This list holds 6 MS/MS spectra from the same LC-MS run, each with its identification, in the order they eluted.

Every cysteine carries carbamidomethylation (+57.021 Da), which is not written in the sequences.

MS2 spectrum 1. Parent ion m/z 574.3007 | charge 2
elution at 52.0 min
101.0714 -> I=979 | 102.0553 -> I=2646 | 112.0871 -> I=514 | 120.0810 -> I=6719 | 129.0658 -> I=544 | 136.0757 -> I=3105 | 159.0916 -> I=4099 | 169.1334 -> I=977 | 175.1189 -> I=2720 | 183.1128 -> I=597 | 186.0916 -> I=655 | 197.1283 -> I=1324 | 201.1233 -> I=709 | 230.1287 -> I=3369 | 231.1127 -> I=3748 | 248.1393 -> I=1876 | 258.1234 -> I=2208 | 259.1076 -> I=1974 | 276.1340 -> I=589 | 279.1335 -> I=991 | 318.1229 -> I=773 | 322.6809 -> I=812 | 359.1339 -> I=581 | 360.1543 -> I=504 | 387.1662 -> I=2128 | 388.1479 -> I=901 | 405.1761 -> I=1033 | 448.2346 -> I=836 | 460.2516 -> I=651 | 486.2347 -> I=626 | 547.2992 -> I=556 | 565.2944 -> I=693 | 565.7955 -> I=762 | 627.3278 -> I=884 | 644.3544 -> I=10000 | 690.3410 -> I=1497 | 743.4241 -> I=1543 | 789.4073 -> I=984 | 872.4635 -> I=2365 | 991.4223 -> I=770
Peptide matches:
* QFEVPVLCR (99%)
Formula: C51H82N14O14S
Calculated mass: 1146.5856 Da
Annotated peaks:
175.1189	y1 +R
448.2346	y3 +LC
547.2992	y4 +V
644.3544	y5 +P
322.6809	y5^2+
743.4241	y6 +V
872.4635	y7 +E
276.1340	b2 +QF
405.1761	b3 +E
318.1229	y2-NH3
627.3278	y5-NH3
258.1234	b2-H2O
259.1076	b2-NH3
387.1662	b3-H2O
388.1479	b3-NH3
486.2347	b4-H2O
101.0714	a1
248.1393	a2
565.2944	precursor-H2O^2+
169.1334	internal VP-CO
197.1283	internal VP
102.0553	E immonium
112.0871	R-NH3 immonium
120.0810	F immonium
565.7955	precursor-H2O^2+ isotope

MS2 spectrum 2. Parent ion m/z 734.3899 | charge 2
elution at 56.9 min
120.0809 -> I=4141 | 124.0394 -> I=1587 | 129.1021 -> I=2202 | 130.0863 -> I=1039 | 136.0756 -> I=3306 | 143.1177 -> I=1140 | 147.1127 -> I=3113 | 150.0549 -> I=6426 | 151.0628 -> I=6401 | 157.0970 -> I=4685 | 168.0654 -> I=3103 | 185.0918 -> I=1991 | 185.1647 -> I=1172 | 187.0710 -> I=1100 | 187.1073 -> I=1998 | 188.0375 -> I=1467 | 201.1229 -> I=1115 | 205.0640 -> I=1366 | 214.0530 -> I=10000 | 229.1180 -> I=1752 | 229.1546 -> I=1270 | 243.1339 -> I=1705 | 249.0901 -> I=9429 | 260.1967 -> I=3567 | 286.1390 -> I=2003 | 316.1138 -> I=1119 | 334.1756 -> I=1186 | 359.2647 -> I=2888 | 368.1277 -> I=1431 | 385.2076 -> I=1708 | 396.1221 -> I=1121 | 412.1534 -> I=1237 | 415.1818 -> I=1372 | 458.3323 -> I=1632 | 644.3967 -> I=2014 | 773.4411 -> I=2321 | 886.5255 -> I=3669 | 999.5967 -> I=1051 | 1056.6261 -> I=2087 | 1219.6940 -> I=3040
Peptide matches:
* TM(ox)YGLLEGEVVLK (99%)
Formula: C66H110N14O21S
Calculated mass: 1466.7691 Da
Annotated peaks:
147.1127	y1 +K
260.1967	y2 +L
359.2647	y3 +V
458.3323	y4 +V
644.3967	y6 +GE
773.4411	y7 +E
886.5255	y8 +L
1056.6261	y10 +GL
1219.6940	y11 +Y
249.0901	b2 +TM(ox)
412.1534	b3 +Y
129.1021	y1-H2O
130.0863	y1-NH3
185.0918	b2-CH4SO
286.1390	internal GEV
316.1138	internal EGE
334.1756	internal YGL
368.1277	internal M(ox)YG
385.2076	internal GEVV
415.1818	internal EGEV
136.0756	Y immonium

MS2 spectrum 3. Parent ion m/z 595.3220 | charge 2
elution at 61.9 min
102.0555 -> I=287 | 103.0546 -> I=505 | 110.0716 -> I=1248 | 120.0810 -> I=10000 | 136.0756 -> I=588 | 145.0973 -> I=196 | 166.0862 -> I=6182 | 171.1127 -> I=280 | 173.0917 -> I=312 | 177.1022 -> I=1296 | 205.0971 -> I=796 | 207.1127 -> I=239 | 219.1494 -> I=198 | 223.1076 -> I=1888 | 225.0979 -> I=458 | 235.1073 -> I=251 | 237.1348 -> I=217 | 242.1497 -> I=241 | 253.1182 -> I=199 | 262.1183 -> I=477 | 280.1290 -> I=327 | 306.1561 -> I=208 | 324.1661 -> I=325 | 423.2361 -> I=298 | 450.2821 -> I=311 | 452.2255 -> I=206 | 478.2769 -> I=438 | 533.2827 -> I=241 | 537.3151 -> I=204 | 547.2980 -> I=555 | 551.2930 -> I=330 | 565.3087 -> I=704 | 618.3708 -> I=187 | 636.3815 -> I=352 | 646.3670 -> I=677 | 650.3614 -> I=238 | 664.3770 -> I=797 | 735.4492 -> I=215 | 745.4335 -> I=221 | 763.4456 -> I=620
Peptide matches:
* IGAVHSVVFGGF (99%)
Formula: C57H84N14O14
Calculated mass: 1188.6291 Da
Annotated peaks:
166.0862	y1 +F
223.1076	y2 +G
280.1290	y3 +G
171.1127	b2 +IG
242.1497	b3 +A
478.2769	b5 +VH
565.3087	b6 +S
664.3770	b7 +V
763.4456	b8 +V
205.0971	y2-H2O
262.1183	y3-H2O
547.2980	b6-H2O
646.3670	b7-H2O
745.4335	b8-H2O
450.2821	a5
537.3151	a6
636.3815	a7
735.4492	a8
225.0979	internal HS
237.1348	internal VH
306.1561	internal VHS-H2O
324.1661	internal VHS
423.2361	internal VHSV
110.0716	H immonium
120.0810	F immonium

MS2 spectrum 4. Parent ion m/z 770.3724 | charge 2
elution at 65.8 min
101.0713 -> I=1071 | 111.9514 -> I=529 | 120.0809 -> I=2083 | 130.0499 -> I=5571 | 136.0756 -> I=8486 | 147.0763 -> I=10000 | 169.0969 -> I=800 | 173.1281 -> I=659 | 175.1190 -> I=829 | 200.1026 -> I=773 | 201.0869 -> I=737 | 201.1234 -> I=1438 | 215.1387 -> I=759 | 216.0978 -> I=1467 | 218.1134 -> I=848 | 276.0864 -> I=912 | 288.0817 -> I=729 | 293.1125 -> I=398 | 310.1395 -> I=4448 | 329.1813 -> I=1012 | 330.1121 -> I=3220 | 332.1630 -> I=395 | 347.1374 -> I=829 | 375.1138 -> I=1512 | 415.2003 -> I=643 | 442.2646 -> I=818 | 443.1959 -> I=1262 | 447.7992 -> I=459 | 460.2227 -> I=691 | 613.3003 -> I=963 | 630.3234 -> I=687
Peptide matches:
* QAM(ox)LLGLSDGDIYQ (90%)
Formula: C66H106N16O24S
Calculated mass: 1538.7287 Da
Annotated peaks:
147.0763	y1 +Q
310.1395	y2 +Y
200.1026	b2 +QA
347.1374	b3 +M(ox)
460.2227	b4 +L
630.3234	b6 +LG
130.0499	y1-NH3
293.1125	y2-NH3
330.1121	b3-NH3
443.1959	b4-NH3
613.3003	b6-NH3
101.0713	a1
173.1281	internal LS-CO
201.1234	internal LS
288.0817	internal DGD
332.1630	internal AM(ox)L
375.1138	internal SDGD
136.0756	Y immonium

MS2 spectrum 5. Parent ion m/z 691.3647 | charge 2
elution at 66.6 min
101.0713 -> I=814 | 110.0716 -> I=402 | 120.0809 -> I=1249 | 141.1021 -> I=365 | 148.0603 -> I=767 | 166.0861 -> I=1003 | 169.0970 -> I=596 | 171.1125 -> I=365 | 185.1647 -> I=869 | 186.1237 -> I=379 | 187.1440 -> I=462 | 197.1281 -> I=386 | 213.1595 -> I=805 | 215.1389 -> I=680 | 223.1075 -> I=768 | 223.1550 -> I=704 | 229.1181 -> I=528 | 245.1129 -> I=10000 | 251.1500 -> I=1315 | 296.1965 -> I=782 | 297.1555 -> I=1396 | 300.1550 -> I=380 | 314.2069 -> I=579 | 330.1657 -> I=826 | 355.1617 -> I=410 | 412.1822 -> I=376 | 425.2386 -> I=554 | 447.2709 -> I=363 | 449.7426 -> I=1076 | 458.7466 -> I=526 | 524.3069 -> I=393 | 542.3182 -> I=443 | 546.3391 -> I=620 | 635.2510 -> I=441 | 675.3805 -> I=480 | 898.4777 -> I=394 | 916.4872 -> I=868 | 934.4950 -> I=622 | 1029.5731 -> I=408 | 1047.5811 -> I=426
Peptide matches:
* VLTLDLADPAQPE (90%)
Formula: C61H100N14O22
Calculated mass: 1380.7137 Da
Annotated peaks:
148.0603	y1 +E
245.1129	y2 +P
213.1595	b2 +VL
314.2069	b3 +T
542.3182	b5 +LD
355.1617	y3-H2O
296.1965	b3-H2O
524.3069	b5-H2O
185.1647	a2
141.1021	internal PA-CO
169.0970	internal PA
187.1440	internal LT-CO
197.1281	internal LT-H2O
215.1389	internal LT
229.1181	internal LD
297.1555	internal PAQ
300.1550	internal DLA
330.1657	internal TLD
412.1822	internal DPAQ
101.0713	Q immonium

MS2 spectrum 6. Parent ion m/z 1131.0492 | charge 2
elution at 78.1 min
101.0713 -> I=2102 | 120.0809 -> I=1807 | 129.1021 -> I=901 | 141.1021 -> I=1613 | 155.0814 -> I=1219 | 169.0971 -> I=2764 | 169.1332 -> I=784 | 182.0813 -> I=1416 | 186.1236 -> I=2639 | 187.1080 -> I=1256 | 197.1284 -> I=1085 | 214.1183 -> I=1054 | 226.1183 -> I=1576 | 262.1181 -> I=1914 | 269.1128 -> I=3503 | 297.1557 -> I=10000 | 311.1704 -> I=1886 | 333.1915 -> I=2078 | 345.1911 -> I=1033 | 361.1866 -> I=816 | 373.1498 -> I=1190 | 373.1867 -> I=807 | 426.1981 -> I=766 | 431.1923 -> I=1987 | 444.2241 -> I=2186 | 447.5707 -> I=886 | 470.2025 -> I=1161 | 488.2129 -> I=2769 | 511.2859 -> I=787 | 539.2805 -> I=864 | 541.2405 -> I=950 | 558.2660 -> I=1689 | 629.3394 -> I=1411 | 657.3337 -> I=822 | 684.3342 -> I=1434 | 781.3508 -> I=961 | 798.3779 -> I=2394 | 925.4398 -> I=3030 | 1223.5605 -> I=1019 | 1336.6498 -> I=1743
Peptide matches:
* GPAFDPVNPDGVGLPAQFGGVSY (90%)
Formula: C104H149N25O32
Calculated mass: 2260.0800 Da
Annotated peaks:
182.0813	y1 +Y
269.1128	y2 +S
925.4398	y9
155.0814	b2 +GP
226.1183	b3 +A
373.1867	b4 +F
488.2129	b5 +D
684.3342	b7 +PV
798.3779	b8 +N
1223.5605	b13
1336.6498	b14 +L
470.2025	b5-H2O
781.3508	b8-NH3
345.1911	a4
214.1183	internal GVG
262.1181	internal FGG
297.1557	internal PAQ
311.1704	internal PVN
361.1866	internal FGGV
426.1981	internal DPVN
431.1923	internal PAFD
444.2241	internal PAQF
539.2805	internal PDGVGL
558.2660	internal PAQFGG
101.0713	Q immonium
120.0809	F immonium

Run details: The sample originates from Synechococcus elongatus PCC 7942 = FACHB-805. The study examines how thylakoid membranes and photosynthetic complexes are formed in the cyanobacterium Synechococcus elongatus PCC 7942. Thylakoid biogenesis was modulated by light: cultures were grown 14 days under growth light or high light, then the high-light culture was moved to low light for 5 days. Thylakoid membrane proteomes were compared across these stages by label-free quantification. Isolated thylakoid membranes digested in-solution with trypsin (Rapigest, ammonium bicarbonate), C18 StageTip desalting; nanoLC-MS/MS on a Q Exactive in data-dependent top-10 mode; label-free quantification in Progenesis QI. The digesting enzyme was trypsin. Acquisition was done on Q Exactive.